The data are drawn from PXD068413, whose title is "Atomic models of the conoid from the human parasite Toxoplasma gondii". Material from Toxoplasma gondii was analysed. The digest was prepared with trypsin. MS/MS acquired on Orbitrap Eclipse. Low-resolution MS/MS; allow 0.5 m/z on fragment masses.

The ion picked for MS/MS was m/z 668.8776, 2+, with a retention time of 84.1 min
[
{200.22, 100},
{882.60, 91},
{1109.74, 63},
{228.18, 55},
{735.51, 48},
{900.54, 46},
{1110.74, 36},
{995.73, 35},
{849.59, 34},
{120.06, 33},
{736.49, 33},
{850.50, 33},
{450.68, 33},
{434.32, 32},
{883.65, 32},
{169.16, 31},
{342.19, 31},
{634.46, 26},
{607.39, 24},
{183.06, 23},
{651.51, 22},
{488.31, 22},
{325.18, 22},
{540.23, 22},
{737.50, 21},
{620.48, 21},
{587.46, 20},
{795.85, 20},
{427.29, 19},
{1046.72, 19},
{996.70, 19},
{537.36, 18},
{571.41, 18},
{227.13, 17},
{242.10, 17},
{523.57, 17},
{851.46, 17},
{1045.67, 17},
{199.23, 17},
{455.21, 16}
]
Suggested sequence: NLNLFTSISSLK - 99%
Molecular formula: C60H101N15O19; Calculated monoisotopic mass: 1335.7398 Da; Precursor mass error: +0.6 ppm; Species: Toxoplasma gondii; Order not shown by the fragments: N1-L2, S7-I8, S9-K12
Fragment matches: 200.22: a2+; 882.60: y8+; 1109.74: y10+; 228.18: b2+; 735.51: y7+; 1110.74: y10+ iso1; 995.73: y9+; 120.06: imm. F; 434.32: y4+; 883.65: y8+ iso1; 342.19: b3+; 634.46: y6+; 325.18: b3-NH3+; 427.29: a4+; 996.70: y9+ iso1; 455.21: b4+